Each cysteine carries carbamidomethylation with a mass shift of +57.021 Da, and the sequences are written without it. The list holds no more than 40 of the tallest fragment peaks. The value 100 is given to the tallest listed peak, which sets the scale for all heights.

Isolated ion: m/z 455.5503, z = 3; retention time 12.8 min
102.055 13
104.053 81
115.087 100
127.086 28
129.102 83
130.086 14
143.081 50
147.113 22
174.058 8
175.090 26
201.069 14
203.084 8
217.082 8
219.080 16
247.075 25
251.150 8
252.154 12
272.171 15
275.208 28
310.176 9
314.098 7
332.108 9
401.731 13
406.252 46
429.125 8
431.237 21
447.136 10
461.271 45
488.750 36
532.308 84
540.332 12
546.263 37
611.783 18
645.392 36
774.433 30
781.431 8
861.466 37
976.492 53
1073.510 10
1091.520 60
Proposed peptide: AAMDN[Deamidated]SEIAGEKK
Confidence: firm
Other candidates: nothing close
Modifications: deamidation on N5 | Formula: C55H93N15O23S | Precursor error: +0.1 ppm | Explained intensity: 84% | Cleavages seen: 10 of 12 | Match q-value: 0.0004 | Source protein: MICOS complex subunit MIC60 (IMMT, Q16891) | Protein positions: 258-270
Explained peaks: 102.06 is immonium E | 104.05 is immonium M | 115.09 is a2 | 129.10 is y1-H2O | 130.09 is y1-NH3 | 143.08 is b2 | 147.11 is y1 | 175.09 is int. AM-CO | 203.08 is int. AM | 217.08 is int. SE | 219.08 is int. MD-CO | 247.08 is int. MD | 275.21 is y2 | 314.10 is int. N[Deamidated]SE-H2O | 332.11 is int. N[Deamidated]SE | 431.24 is y8 2+ | 447.14 is int. DN[Deamidated]SE | 461.27 is y4 | 488.75 is y9 2+ | 532.31 is y5 | 546.26 is y10 2+ | 611.78 is y11 2+ | 645.39 is y6 | 774.43 is y7 | 861.47 is y8 | 976.49 is y9 | 1073.51 is y10-H2O | 1091.52 is y10

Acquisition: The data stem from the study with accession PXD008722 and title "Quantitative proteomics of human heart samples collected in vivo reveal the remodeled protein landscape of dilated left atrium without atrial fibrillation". The sample comes from Homo sapiens. Recorded for this sample: material: right atrium biopsy; clinical group: mitral valve regurgitation; fraction: 5. The proteins were cleaved with trypsin. Acquired on Q Exactive with HCD.